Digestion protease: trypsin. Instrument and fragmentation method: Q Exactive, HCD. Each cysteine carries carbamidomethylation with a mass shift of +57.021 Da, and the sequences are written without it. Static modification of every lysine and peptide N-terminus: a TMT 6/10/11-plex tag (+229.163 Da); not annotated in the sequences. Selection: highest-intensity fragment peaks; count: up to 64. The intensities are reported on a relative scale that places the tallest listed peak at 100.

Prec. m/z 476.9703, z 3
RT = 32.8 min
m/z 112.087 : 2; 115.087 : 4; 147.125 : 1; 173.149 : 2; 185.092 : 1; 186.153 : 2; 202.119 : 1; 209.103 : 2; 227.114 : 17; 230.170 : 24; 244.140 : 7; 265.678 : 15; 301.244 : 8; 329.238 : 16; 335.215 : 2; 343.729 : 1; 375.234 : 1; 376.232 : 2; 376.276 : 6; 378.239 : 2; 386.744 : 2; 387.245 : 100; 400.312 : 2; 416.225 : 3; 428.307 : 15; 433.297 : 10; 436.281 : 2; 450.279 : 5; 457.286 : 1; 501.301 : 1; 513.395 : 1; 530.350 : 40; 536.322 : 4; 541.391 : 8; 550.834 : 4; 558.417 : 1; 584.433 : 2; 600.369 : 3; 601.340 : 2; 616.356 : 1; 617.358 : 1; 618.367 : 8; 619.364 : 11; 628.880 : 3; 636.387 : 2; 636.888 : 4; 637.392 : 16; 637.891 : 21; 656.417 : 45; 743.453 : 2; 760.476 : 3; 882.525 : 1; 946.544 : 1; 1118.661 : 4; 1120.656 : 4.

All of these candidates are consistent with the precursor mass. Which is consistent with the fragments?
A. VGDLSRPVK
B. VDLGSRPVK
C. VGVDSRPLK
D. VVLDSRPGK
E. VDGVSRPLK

D, which is VVLDSRPGK. b and y ion matches: 3 for A, 3 for B, 3 for C, 14 for D and 3 for E.

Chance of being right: 0.99
Labelled peaks: immonium R-NH3 = 112.087; cleaved tag = 230.170; internal-SR = 244.140; y3++ = 265.678; a1 = 301.244; b1 = 329.238; y4-NH3++ = 335.215; y4++ = 343.729; y1 = 376.276; y5-H2O++ = 378.239; y5++ = 387.245; a2 = 400.312; b2 = 428.307; y2 = 433.297; b6++ = 450.279; y7++ = 501.301; a3 = 513.395; y3 = 530.350; b3 = 541.391; y8++ = 550.834; b4 = 656.417; b5 = 743.453; b6-NH3 = 882.525